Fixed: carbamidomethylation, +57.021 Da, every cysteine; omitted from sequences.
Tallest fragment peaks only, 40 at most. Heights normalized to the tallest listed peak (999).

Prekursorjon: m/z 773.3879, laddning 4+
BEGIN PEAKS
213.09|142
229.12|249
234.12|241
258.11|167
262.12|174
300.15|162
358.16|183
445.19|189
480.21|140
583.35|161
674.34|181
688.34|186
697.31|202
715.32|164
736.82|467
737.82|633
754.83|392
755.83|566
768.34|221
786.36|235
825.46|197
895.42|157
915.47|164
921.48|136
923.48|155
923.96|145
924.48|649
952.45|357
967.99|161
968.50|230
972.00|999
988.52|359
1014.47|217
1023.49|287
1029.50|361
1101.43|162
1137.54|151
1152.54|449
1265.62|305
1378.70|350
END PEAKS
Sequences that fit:
  EGESIQAALDAASPGTTILIEAGTYHEAFK 90%
Formula: C136H212N34O48 | Precursor error: +1.0 ppm | Intensity explained: 41% | Bonds covered: 11 of 29 | From protein: NosD copper-binding protein (Esi_0395_0016, D7G073) | Precursor neutral mass: 3089.522 Da | Order not shown by the fragments: E1-A7, L9-D10, P14-I18, T24-K30
Identified fragments:
895.42 → y7
952.45 → y8
1023.49 → y9
1152.54 → y10
1265.62 → y11
1378.70 → y12
924.48 → y17++
967.99 → y18++
715.32 → b7
786.36 → b8
1014.47 → b10
915.47 → y17-H2O++
697.31 → b7-H2O
768.34 → b8-H2O
258.11 → int(DAA)
300.15 → int(ALD)
968.50 → y18++ iso1

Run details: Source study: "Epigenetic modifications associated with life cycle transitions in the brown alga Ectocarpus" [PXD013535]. The sample was taken from Ectocarpus siliculosus. Sample details: strain: Ec32; material: histones from isolated nuclei; extract: acid-extracted histones, SDS-PAGE gel band, protease digest. Proteolysis: trypsin. Measured on Q Exactive HF-X (HCD).